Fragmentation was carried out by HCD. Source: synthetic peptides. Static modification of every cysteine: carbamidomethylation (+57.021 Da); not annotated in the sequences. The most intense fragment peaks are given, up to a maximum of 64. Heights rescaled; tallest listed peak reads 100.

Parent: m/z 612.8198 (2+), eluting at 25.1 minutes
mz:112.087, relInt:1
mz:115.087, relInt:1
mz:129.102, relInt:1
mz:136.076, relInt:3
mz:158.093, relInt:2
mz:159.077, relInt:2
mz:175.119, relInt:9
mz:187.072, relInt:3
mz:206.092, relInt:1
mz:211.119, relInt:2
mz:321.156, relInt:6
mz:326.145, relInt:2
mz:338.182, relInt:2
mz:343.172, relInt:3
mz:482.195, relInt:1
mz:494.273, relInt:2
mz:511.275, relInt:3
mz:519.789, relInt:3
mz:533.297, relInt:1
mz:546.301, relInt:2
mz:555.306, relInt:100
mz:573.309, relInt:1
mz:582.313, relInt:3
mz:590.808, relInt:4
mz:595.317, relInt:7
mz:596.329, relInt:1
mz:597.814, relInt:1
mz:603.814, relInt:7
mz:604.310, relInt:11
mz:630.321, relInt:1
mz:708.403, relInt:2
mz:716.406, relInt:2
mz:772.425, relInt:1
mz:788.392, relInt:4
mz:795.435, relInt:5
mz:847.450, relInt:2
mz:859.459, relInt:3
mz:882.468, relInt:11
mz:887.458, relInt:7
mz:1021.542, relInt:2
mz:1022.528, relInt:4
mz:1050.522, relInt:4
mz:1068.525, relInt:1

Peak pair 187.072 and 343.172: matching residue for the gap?
The peaks are 156.100 apart, matching arginine (R) with residue mass 156.101.

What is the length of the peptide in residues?
The peptide has 11 residues.

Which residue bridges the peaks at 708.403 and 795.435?
The residue matching the gap of 87.032 is serine (S), residue mass 87.032.

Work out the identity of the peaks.
175.119	y1 +R
338.182	y2 +Y
494.273	y4 +GV
595.317	y5 +T
708.403	y6 +I
795.435	y7 +S
882.468	y8 +S
519.789	y9++ +R
555.306	y10++ +A
187.072	b2 +DA
343.172	b3 +R
630.321	b6 +SSI
788.392	b8 +TG
887.458	b9 +V
1050.522	b10 +Y
158.093	y1-NH3
321.156	y2-NH3
1021.542	y9-NH3
511.275	y9-NH3++
546.301	y10-H2O++
326.145	b3-NH3
159.077	a2
859.459	a9
1022.528	a10
603.814	precursor-H2O++
604.310	precursor-NH3++
112.087	R-NH3 immonium
136.076	Y immonium

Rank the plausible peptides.
1. DARSSITGVYR (99%)

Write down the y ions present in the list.
y1, y2, y4, y5, y6, y7, y8, y9 and y10.

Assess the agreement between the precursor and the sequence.
Theory gives m/z 612.8202; the error is then -0.7 ppm.